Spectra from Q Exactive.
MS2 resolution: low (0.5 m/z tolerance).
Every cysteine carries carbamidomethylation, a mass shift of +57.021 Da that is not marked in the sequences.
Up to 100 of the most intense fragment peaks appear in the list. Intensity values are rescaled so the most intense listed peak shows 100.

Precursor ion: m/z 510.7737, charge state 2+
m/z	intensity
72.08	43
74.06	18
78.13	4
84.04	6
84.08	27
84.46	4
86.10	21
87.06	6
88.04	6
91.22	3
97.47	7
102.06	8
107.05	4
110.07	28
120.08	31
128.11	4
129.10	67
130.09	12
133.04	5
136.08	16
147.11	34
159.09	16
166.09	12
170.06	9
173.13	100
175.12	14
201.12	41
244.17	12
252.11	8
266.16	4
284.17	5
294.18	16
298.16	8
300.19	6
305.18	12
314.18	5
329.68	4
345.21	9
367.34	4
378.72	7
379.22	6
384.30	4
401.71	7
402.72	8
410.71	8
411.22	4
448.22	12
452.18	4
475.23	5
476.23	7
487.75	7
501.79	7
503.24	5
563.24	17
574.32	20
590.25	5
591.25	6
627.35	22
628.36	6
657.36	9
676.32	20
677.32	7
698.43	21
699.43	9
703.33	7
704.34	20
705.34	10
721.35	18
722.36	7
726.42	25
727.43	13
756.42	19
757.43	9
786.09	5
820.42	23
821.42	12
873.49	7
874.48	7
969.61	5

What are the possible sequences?
[Acetyl]-GTVM[Oxidation]GSLLGK 99%

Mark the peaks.
72.08 -> immonium V, 86.10 -> immonium L/I, 129.10 -> y1-H2O, 147.11 -> y1, 173.13 -> a2, 201.12 -> b2, 410.71 -> y8^2+, 476.23 -> a5, 501.79 -> prec-H2O^2+, 563.24 -> a6, 574.32 -> y6, 591.25 -> b6, 676.32 -> a7, 703.33 -> y7-H2O, 704.34 -> b7, 705.34 -> b7 isotope, 721.35 -> y7, 722.36 -> y7 isotope, 820.42 -> y8, 821.42 -> y8 isotope, 874.48 -> b9

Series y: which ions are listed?
y1, y6, y7 and y8.